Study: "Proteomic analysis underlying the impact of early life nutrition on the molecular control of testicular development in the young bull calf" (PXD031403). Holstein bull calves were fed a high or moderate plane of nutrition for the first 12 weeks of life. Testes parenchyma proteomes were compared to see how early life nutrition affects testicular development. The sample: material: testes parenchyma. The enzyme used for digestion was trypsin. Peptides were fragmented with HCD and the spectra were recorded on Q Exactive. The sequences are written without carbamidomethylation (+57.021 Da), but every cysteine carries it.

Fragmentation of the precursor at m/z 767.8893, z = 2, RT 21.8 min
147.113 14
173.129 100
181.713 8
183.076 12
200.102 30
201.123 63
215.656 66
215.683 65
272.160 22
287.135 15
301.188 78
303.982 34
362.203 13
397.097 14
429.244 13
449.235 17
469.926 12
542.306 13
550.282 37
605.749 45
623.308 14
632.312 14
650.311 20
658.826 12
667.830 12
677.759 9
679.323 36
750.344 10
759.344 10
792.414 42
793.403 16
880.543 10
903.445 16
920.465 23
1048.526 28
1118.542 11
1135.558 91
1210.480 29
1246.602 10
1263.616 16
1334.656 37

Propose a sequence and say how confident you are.
TVAQSQQLETSSQK (prob. 0.99)

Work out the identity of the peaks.
147.113 y1 | 173.129 a2 | 200.102 internal AQ | 201.123 b2 | 272.160 b3 | 287.135 internal AQS | 362.203 y3 | 449.235 y4 | 550.282 y5 | 623.308 y11-H2O++ | 632.312 y11++ | 658.826 y12-H2O++ | 667.830 y12++ | 679.323 y6 | 792.414 y7 | 903.445 y8-NH3 | 920.465 y8 | 1048.526 y9 | 1135.558 y10 | 1263.616 y11 | 1334.656 y12

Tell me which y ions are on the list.
y1, y3, y4, y5, y6, y7, y8, y9, y10, y11 and y12.

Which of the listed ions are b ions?
b2 and b3.

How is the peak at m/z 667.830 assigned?
Peak m/z 667.830 -> y12++: the last 12 residues (AQSQQLETSSQK), charge 2+.

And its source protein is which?
Replication factor C subunit 3 (RFC3, Q2TBV1), residues 114 to 127.